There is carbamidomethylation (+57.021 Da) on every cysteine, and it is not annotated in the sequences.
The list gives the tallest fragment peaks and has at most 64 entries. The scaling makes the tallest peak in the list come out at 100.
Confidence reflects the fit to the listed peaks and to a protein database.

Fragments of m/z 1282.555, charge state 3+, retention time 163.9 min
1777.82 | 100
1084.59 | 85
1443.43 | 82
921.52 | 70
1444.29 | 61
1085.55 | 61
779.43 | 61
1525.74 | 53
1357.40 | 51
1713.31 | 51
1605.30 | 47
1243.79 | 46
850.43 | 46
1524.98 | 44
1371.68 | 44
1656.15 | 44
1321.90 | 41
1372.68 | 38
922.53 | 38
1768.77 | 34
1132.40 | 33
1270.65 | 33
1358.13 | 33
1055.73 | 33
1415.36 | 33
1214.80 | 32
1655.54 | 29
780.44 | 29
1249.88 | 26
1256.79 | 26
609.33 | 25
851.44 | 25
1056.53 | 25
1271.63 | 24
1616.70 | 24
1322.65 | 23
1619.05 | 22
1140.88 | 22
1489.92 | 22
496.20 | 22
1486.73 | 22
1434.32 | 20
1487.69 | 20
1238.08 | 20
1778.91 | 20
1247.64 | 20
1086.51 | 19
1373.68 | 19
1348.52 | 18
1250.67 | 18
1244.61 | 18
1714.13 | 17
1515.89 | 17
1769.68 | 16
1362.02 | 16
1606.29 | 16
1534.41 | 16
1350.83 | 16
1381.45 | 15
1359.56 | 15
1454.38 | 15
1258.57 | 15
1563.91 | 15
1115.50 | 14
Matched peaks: none made
Sequences that fit: no reliable match
Neutral mass: 3844.643 Da

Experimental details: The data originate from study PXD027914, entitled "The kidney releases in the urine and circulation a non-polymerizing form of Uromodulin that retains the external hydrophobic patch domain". The sample analysed here came from Homo sapiens. Recorded for this sample: method: Orbitrap Fusion Lumos, trypsin digest, CID. The digestion used trypsin. Fragment ions were generated by CID. The fragment scans are low resolution (about ±0.5 m/z).